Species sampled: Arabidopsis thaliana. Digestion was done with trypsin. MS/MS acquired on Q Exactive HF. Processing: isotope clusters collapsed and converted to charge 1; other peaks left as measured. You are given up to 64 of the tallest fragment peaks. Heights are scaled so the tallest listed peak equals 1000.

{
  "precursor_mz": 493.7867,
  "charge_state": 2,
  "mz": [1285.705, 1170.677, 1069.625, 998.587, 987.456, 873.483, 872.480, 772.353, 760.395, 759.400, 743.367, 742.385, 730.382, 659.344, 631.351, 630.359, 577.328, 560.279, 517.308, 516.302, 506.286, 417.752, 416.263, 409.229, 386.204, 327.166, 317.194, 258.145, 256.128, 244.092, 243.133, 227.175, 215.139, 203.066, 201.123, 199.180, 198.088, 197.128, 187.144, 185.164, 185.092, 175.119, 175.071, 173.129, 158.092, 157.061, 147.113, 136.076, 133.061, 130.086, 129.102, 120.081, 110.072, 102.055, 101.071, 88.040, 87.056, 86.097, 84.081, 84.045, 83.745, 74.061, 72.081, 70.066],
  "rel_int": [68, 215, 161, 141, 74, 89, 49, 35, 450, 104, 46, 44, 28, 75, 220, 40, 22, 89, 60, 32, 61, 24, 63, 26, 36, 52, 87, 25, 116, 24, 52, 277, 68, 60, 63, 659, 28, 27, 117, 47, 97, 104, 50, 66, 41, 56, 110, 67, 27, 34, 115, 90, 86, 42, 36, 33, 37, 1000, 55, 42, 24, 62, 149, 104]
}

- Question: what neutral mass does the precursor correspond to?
  Applying (m/z − 1.00728) × 2 yields 985.559 Da.

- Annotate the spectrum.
  * 175.119 = y1 +R
* 317.194 = y3 +AA
* 416.263 = y4 +V
* 517.308 = y5 +T
* 631.351 = y6 +N
* 760.395 = y7 +E
* 873.483 = y8 +L
* 227.175 = b2 +LL
* 158.092 = y1-NH3
* 742.385 = y7-H2O
* 743.367 = y7-NH3
* 199.180 = a2
* 173.129 = internal TV-CO
* 201.123 = internal TV
* 215.139 = internal LE-CO
* 243.133 = internal LE
* 244.092 = internal EN
* 386.204 = internal NTVA
* 72.081 = imm. V
* 74.061 = imm. T
* 84.045 = imm. E-H2O
* 86.097 = imm. L/I
* 87.056 = imm. N
* 102.055 = imm. E

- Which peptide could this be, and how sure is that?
  LLENTVAAR - 0.99

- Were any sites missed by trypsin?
  Zero missed sites.

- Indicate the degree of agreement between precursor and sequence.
  Calc. m/z 493.7851, error +3.2 ppm.

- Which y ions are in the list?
  y1, y3, y4, y5, y6, y7 and y8.